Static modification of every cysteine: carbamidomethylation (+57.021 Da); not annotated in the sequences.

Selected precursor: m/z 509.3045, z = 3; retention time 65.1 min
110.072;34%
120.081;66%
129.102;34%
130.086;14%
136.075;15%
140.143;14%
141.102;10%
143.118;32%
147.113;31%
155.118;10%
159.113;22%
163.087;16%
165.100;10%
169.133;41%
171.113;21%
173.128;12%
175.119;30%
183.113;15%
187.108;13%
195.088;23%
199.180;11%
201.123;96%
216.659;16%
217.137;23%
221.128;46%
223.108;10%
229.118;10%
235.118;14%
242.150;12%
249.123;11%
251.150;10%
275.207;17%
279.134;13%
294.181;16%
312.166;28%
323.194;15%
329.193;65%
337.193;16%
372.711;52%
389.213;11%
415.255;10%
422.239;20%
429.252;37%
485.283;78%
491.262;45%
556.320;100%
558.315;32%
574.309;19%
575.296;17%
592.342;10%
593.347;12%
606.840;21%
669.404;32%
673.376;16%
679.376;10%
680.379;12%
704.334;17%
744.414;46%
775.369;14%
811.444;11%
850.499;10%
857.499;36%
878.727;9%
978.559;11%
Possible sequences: {"SVLHHVALLAGVPGR": "99%"}
Modifications: none | Molecular formula: C69H116N22O17 | Precursor mass error: +1.8 ppm | Explained intensity: 45% | Bonds covered: 9 of 14 | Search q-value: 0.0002 | Source protein: Transcription regulator HTH, APSES-type DNA-binding domain (A0A0F7SHW4) | Location: 676-690 | Order not fixed by the main ion series: S1-V2, L3-H5, G11-V12, P13-G14
Peak labels: imm H = 110.072; int VA-CO = 143.118; a2 = 159.113; y3(2+) = 165.100; int VA = 171.113; y1 = 175.119; b2 = 187.108; int LAG = 242.150; int LH = 251.150; y3-NH3 = 312.166; y3 = 329.193; b6(2+) = 337.193; b7(2+) = 372.711; b8(2+) = 429.252; y5 = 485.283; y6 = 556.320; b5 = 574.309; y7 = 669.404; b6 = 673.376; b7 = 744.414; b8 = 857.499

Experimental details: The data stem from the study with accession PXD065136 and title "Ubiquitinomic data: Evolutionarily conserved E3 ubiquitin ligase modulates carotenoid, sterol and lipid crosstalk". The origin of the sample is Phaffia rhodozyma. The sample: strain: CBS 6938; genotype: wild type; material: cells; time: 12 h culture; extract: K-ε-GG ubiquitin remnant peptide enrichment. Protease used: trypsin. Recorded with HCD fragmentation (instrument: Q Exactive HF-X).